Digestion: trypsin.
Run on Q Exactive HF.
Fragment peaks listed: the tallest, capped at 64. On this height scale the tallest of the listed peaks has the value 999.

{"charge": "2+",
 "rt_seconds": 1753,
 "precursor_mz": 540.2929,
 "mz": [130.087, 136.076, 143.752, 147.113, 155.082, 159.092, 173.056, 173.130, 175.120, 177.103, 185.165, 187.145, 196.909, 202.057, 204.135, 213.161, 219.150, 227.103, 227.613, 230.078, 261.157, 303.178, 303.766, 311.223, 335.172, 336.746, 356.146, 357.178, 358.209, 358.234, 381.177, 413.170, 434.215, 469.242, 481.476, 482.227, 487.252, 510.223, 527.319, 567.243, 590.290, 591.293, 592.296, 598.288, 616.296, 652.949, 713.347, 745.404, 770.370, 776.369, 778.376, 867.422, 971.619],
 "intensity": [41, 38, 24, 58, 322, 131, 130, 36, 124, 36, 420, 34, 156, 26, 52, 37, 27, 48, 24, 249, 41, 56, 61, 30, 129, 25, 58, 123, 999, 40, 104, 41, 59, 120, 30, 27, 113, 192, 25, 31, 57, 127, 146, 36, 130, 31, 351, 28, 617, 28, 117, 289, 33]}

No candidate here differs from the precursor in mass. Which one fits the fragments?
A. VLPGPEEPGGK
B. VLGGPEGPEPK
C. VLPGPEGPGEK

A fits best.

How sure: 99%
Peaks accounted for:
mz,ion
358.209,y4
770.370,y8
185.165,a2
713.347,y7
155.082,PG internal
867.422,y9
510.223,PGPEE internal
616.296,y6
357.178,y7++
469.242,y5-H2O
487.252,y5
381.177,PGPE internal
434.215,y9++
147.113,y1
356.146,PEE internal
204.135,y2
227.103,PE internal
261.157,y3
130.087,y1-NH3
413.170,GPEE internal
213.161,b2
598.288,y6-H2O
567.243,PEEPGG internal